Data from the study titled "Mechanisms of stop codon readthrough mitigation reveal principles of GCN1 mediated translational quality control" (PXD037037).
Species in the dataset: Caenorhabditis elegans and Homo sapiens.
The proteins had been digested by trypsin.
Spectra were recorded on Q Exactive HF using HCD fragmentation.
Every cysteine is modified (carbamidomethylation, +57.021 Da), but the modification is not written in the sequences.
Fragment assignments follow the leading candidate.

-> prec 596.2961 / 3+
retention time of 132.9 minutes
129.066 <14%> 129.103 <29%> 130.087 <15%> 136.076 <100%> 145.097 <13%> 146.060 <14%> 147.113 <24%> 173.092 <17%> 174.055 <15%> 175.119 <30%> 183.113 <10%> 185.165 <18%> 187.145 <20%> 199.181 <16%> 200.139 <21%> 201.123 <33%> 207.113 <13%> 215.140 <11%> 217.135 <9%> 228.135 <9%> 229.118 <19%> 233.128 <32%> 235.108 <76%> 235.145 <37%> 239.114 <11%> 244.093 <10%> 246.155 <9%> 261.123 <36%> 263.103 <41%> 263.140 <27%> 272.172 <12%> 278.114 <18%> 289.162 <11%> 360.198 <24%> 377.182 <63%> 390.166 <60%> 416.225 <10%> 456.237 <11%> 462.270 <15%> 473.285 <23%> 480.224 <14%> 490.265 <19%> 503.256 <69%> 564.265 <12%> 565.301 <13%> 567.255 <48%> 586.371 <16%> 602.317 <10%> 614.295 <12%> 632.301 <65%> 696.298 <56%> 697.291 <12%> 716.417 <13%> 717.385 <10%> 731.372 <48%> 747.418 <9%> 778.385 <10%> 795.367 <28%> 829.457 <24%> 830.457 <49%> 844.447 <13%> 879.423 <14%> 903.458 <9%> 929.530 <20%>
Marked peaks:
  175.119 y1
  246.155 y2
  480.224 y4
  567.255 y5
  696.298 y6
  795.367 y7
  263.140 b2
  377.182 b3
  490.265 b4
  879.423 b7
  416.225 y4-64
  503.256 y5-64
  632.301 y6-64
  731.372 y7-64
  844.447 y8-64
  235.145 a2
  462.270 a4
  390.166 PYE internal
  602.317 PYEIV internal
  136.076 imm. Y
Rank 1: VYNIPYEIVESSM[Oxidation]AR
Match probability: 99%
Elemental formula: C79H123N19O26S | Theoretical neutral mass: 1785.8607 Da | Share of listed intensity explained: 47% | From protein: CaDmium Responsive (cdr-6, G5EET3) | Protein's organism: Caenorhabditis elegans | Observed mass: 1785.866 Da | Residues the ladder does not order: V1-Y2, P5-E7, S12-M13
Further peaks fit a co-eluting peptide: DFVNELIAGGR, 2+, precursor 595.81. Ions: b2 263.103, y3 289.162, y4 360.198, y5 473.285, y6 586.371, y8 829.457